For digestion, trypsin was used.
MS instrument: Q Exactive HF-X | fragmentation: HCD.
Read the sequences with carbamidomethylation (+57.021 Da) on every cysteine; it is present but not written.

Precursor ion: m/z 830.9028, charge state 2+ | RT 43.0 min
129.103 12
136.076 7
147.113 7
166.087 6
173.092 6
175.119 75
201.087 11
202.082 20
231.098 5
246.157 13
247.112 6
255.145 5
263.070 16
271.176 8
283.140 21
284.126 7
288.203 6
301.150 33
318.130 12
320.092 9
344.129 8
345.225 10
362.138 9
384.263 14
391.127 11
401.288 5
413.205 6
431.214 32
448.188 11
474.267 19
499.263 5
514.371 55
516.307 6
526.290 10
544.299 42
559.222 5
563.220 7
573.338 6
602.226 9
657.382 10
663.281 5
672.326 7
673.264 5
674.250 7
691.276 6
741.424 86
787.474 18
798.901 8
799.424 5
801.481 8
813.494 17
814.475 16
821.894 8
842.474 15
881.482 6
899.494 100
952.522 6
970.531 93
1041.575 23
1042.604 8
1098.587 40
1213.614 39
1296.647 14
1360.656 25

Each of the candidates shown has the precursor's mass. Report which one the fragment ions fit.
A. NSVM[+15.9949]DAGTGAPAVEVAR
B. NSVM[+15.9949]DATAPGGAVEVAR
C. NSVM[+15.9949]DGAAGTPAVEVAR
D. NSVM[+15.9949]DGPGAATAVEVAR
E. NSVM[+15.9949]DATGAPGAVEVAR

It is C, NSVM[+15.9949]DGAAGTPAVEVAR.

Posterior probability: 0.99
Peaks accounted for:
- 175.12: y1
- 246.16: y2
- 345.23: y3
- 474.27: y4
- 573.34: y5
- 741.42: y7
- 842.47: y8
- 899.49: y9
- 970.53: y10
- 1041.58: y11
- 1098.59: y12
- 1213.61: y13
- 1360.66: y14
- 202.08: b2
- 301.15: b3
- 448.19: b4
- 563.22: b5
- 691.28: b7
- 881.48: y9-H2O
- 952.52: y10-H2O
- 1296.65: y14-CH4SO
- 672.33: y14-NH3^2
- 283.14: b3-H2O
- 284.13: b3-NH3
- 602.23: b6-H2O
- 673.26: b7-H2O
- 674.25: b7-NH3
- 663.28: a7
- 798.90: precursor-CH4SO^2
- 821.89: precursor-H2O^2
- 247.11: int VM[+15.9949]
- 263.07: int M[+15.9949]D
- 320.09: int M[+15.9949]DG
- 362.14: int VM[+15.9949]D
- 391.13: int M[+15.9949]DGA